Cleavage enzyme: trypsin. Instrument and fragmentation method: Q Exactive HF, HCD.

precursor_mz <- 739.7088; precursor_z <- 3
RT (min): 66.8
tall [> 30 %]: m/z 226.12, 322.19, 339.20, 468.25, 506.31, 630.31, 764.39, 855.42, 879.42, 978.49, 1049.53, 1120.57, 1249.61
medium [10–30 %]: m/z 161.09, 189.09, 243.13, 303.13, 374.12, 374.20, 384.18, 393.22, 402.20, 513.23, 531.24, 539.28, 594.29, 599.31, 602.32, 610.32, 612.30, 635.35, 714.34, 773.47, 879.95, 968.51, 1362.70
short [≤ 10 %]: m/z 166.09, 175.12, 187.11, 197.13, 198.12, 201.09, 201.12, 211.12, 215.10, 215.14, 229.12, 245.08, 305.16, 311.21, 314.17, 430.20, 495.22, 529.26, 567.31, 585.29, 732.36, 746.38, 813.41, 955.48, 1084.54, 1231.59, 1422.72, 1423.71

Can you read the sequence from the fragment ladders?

A precursor at m/z 739.7088 with charge 3+ means a neutral mass of 2216.105 Da.

Beginning at water plus a proton (19.018), read the y ions from the C-terminus:
y1 166.09: +147.07 = F
y2 322.19: +156.10 = R
y3 393.22: +71.03 = A
y4 506.31: +113.09 = L/I
y5 635.35: +129.04 = E
y6 764.39: +129.04 = E
y7 879.42: +115.03 = D
y8 978.49: +99.07 = V
y9 1049.53: +71.04 = A
y10 1120.57: +71.04 = A
y11 1249.61: +129.04 = E
y12 1362.70: +113.09 = L/I
Going from the last y ion to the whole peptide (MH+): 854.41 = a gap of unknown composition

We read the b series from the N-terminus, starting from a proton (1.007):
b2 189.09: +188.08 = a gap consistent with S + T
b? 303.13: +114.04 = tentatively N, or G + G
b? 402.20: +99.07 = V
b? 531.24: +129.04 = E
b? 630.31: +99.07 = V
b? 855.42: +225.11 = a gap consistent with P + Q
b? 968.51: +113.09 = L/I

Result: <188.08><114.04>VEV<225.11>LEAAVDEELARF, incomplete where a mass is shown. L stands for leucine or isoleucine, which have the same mass.

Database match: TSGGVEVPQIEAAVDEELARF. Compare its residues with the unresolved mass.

The gap of 188.08 is TS, calculated 188.080.
The gap of 114.04 is GG, calculated 114.043.
The gap of 225.11 is PQ, calculated 225.111.
The peptide's calculated mass is 2216.096 Da.

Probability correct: 0.99
Marked peaks:
166.09 y1
322.19 y2
393.22 y3
506.31 y4
635.35 y5
764.39 y6
879.42 y7
978.49 y8
1049.53 y9
1120.57 y10
1249.61 y11
1362.70 y12
189.09 b2
303.13 b4
402.20 b5
531.24 b6
630.31 b7
855.42 b9
968.51 b10
305.16 y2-NH3
746.38 y6-H2O
1231.59 y11-H2O
384.18 b5-H2O
513.23 b6-H2O
612.30 b7-H2O
161.09 a2
374.20 a5
602.32 a7
187.11 int VD-CO
197.13 int VP
198.12 int PQ-CO
201.09 int EA
201.12 int VE-CO
215.10 int VD
215.14 int IE-CO
226.12 int PQ
229.12 int VE
243.13 int IE
245.08 int DE
314.17 int IEA
339.20 int PQI
374.12 int DEE
468.25 int PQIE
539.28 int PQIEA
610.32 int PQIEAA